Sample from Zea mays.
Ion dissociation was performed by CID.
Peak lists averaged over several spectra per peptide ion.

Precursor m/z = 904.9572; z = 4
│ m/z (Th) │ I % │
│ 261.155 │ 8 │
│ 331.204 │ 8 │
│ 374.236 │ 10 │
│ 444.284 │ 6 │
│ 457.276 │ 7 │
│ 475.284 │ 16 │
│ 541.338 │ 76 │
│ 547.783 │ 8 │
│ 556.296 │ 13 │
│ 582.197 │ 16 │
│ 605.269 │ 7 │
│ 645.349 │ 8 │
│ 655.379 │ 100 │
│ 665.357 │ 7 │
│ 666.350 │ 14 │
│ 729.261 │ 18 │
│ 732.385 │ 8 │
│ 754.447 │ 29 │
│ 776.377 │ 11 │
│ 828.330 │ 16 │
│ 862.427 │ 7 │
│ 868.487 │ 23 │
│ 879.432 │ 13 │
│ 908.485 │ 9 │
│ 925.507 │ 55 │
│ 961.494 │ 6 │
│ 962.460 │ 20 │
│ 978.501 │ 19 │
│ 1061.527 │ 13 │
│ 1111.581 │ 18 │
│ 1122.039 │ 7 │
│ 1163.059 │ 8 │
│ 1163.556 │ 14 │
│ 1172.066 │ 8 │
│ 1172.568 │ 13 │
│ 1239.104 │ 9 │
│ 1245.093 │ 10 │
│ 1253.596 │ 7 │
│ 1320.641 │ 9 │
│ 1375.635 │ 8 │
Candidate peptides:
1. FLLTSTSEVYGDPLQHPQVETYWGNVNPIGVR - 90%
Modified residues: none | Molecular formula: C165H246N42O50 | Matched intensity: 73% | Bond coverage: 14 of 31
Peak assignments:
261.155 b2
331.204 y3
374.236 b3
444.284 y4
457.276 b4-H2O
475.284 b4
541.338 y5
547.783 y10-NH3^2
556.296 y10^2
645.349 b6-H2O
655.379 y6
732.385 b7-H2O
754.447 y7
868.487 y8
879.432 b8
908.485 y9-NH3
925.507 y9
978.501 b9
1111.581 y10
1163.059 b21-H2O^2
1163.556 b21-NH3^2
1172.066 b21^2
1172.568 b21^2+i
1253.596 b22^2